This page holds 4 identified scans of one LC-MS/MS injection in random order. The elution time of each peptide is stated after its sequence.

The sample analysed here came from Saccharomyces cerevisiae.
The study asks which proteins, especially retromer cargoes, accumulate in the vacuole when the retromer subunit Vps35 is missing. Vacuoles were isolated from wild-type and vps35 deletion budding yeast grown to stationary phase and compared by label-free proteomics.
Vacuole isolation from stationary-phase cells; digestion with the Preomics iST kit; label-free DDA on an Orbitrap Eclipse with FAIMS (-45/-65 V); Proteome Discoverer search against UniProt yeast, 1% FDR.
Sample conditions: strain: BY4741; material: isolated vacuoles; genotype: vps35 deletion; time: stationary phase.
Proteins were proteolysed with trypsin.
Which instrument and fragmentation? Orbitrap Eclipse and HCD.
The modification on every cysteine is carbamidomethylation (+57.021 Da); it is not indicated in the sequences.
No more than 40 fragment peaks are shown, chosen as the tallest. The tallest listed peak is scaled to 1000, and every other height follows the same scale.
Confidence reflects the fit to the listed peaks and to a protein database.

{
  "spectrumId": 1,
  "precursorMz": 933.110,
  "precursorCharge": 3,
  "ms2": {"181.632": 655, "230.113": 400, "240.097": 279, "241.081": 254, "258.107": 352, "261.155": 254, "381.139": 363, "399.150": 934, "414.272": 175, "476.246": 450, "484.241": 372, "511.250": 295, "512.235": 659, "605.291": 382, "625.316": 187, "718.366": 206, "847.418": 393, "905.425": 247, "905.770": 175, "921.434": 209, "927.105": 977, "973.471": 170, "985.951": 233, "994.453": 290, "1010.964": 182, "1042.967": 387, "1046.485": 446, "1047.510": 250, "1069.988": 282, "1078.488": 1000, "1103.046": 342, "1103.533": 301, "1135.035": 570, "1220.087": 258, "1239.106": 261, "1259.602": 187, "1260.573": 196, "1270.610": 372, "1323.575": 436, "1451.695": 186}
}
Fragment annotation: {"230.113": "a2+", "240.097": "b2-H2O+", "241.081": "b2-NH3+", "258.107": "b2+", "261.155": "y2+", "399.150": "b4-NH3+", "476.246": "y4+", "511.250": "b5-H2O+", "512.235": "b5-NH3+", "605.291": "y5+", "625.316": "b6-NH3+", "718.366": "y6+", "847.418": "y7+", "927.105": "p-H2O+++", "973.471": "b9-NH3+", "985.951": "y16++", "994.453": "y8+", "1042.967": "y17++", "1069.988": "y18-NH3++", "1078.488": "y18++", "1135.035": "y19++", "1220.087": "y21++", "1260.573": "b22-NH3++", "1270.610": "y22++", "1323.575": "y11+", "1451.695": "y12+"}
Leading candidate: QETGLIANYNELKDDVM(ox)ELENTNK
Chance of being right: 99%
RT (min): 58.5

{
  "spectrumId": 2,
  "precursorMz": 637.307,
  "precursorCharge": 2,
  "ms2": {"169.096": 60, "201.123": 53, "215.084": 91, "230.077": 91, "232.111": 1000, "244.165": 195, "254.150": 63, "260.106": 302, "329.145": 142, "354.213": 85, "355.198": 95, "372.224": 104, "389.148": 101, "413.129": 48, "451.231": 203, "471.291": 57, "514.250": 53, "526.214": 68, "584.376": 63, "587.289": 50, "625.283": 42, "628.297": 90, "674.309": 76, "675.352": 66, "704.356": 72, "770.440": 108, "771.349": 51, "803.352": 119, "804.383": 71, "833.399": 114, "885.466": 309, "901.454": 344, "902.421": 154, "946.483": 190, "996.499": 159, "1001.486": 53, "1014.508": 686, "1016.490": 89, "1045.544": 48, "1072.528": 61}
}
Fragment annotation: {"232.111": "a2+", "244.165": "y2+", "260.106": "b2+", "354.213": "y3-H2O+", "355.198": "y3-NH3+", "372.224": "y3+", "389.148": "b3+", "471.291": "y4+", "584.376": "y5+", "628.297": "p-H2O++", "770.440": "y7+", "885.466": "y8+", "996.499": "y9-H2O+", "1014.508": "y9+"}
Leading candidate: CVEN(deam)GELVQPK
Chance of being right: 99%
RT (min): 20.4

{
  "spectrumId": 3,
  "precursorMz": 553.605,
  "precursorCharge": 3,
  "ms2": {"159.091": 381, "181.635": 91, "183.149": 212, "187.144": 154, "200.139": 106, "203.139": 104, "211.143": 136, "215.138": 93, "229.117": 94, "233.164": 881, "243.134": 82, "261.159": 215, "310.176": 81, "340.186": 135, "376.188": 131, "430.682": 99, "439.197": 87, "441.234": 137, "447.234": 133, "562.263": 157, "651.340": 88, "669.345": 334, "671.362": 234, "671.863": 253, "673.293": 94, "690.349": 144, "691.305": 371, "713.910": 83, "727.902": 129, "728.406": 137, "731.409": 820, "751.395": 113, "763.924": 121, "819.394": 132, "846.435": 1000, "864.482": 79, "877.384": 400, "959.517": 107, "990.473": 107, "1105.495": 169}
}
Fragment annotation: {"159.091": "immonium W", "183.149": "a2+", "211.143": "b2+", "310.176": "y2+", "340.186": "b3+", "430.682": "y6-NH3++", "439.197": "y6++", "441.234": "b4+", "447.234": "y3+", "562.263": "y4+", "651.340": "b6-H2O+", "669.345": "b6+", "673.293": "y5-H2O+", "691.305": "y5+", "877.384": "y6+", "990.473": "y7+", "1105.495": "y8+"}
Leading candidate: PLETIDLWEDHYK
Chance of being right: 99%
RT (min): 46.6

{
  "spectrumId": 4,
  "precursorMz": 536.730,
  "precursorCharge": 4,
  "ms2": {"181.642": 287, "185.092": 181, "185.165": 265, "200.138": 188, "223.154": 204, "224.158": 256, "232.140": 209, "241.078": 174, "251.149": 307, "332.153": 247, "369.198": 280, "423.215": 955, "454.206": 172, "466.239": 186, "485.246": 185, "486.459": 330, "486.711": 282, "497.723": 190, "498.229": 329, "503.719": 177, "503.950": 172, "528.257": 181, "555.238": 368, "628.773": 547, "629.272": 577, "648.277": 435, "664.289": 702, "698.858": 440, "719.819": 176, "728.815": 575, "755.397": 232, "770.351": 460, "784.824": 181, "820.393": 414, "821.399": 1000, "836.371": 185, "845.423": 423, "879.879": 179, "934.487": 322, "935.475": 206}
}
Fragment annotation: {"232.140": "y2+", "332.153": "y9+++", "369.198": "y3+", "454.206": "y8++", "486.459": "y18++++", "486.711": "y18++++ isotope", "497.723": "y9++", "555.238": "y10++", "628.773": "y11++", "629.272": "y11++ isotope", "648.277": "y18+++", "664.289": "y12++", "728.815": "y13++", "770.351": "y7+", "879.879": "y16++"}
Leading candidate: GGSPSSSQEAFDSHGNTEHGR
Chance of being right: 99%
RT (min): 9.6